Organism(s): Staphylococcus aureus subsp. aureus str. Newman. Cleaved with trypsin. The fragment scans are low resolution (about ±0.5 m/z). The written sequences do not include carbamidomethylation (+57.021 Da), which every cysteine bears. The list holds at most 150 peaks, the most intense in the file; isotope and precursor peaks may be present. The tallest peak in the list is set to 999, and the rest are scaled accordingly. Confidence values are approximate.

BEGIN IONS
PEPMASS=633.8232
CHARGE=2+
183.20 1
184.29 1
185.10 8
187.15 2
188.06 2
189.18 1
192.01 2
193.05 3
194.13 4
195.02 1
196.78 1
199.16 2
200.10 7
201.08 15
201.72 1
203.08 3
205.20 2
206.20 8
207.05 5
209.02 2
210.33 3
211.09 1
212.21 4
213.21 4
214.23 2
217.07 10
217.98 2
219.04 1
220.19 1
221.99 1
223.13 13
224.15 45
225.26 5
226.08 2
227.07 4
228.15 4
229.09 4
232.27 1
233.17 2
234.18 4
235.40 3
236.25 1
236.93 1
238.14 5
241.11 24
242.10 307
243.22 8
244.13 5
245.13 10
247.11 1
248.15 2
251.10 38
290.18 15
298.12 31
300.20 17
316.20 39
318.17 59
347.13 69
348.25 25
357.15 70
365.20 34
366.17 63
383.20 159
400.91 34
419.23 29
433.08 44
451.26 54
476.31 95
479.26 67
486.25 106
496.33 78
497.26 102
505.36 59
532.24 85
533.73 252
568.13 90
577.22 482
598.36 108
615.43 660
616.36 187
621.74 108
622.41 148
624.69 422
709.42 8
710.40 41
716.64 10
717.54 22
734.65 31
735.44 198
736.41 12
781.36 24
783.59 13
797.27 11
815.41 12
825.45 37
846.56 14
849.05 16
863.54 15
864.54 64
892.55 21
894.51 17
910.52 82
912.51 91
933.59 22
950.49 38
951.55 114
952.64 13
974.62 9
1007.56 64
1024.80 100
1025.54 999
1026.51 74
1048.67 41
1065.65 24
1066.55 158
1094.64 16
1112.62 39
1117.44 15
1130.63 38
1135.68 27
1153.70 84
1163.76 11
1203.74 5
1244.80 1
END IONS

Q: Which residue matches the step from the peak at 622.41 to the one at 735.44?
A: A difference of 113.03 is observed; it matches leucine or isoleucine (L/I), residue mass 113.08.

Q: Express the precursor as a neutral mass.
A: The calculation (m/z − 1.00728) × 2 returns 1265.632 Da.

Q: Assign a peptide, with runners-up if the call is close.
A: ISDSEIK[+8.0142]EDSK[+8.0142] (confident, 99%)

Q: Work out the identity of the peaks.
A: 242.10 y2 | 357.15 y3 | 486.25 y4 | 622.41 y5 | 735.44 y6 | 864.54 y7 | 951.55 y8 | 476.31 y8^2 | 1066.55 y9 | 533.73 y9^2 | 1153.70 y10 | 577.22 y10^2 | 316.20 b3 | 532.24 b5 | 781.36 b7 | 910.52 b8 | 1025.54 b9 | 1112.62 b10 | 224.15 y2-18 | 717.54 y6-18 | 933.59 y8-18 | 1048.67 y9-18 | 1135.68 y10-18 | 298.12 b3-18 | 892.55 b8-18 | 1007.56 b9-18 | 624.69 p-18^2 | 736.41 y6 M+1 | 952.64 y8 M+1 | 1026.51 b9 M+1

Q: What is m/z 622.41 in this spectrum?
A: That's y5 at m/z 622.41, in other words the last 5 residues (KEDSK), charge 1+.

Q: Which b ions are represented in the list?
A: b3, b5, b7, b8, b9 and b10.

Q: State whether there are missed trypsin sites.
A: None present.

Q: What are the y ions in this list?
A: y2, y3, y4, y5, y6, y7, y8, y9 and y10.